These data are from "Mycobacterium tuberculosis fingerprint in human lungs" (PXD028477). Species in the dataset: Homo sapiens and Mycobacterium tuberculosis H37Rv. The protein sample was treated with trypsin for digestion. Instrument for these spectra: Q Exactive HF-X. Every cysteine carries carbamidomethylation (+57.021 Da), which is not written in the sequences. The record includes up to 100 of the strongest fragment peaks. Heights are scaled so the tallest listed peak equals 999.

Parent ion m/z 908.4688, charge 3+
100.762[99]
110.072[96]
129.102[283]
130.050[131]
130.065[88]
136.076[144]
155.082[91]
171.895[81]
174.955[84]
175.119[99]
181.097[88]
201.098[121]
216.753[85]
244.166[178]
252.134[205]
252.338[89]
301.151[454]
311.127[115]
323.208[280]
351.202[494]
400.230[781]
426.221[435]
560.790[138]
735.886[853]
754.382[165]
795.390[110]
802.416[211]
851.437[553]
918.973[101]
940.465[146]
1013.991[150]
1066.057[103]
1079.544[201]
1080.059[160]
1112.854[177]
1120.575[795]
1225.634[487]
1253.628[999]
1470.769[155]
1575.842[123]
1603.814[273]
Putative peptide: AGWEERPLQSVPPGVPTAPPAADPQR
Match confidence: uncertain
Could also be: nothing close
Measured neutral mass: 2722.385 Da
Ion assignments:
1253.628 → b11
735.886 → y15^2
1120.575 → y11
400.230 → y3
851.437 → y8
351.202 → int VPPG
1225.634 → a11
426.221 → y8^2
1603.814 → b15
802.416 → b15^2
252.134 → int PPG
754.382 → y7
1470.769 → y15
560.790 → y11^2
175.119 → y1
155.082 → int PG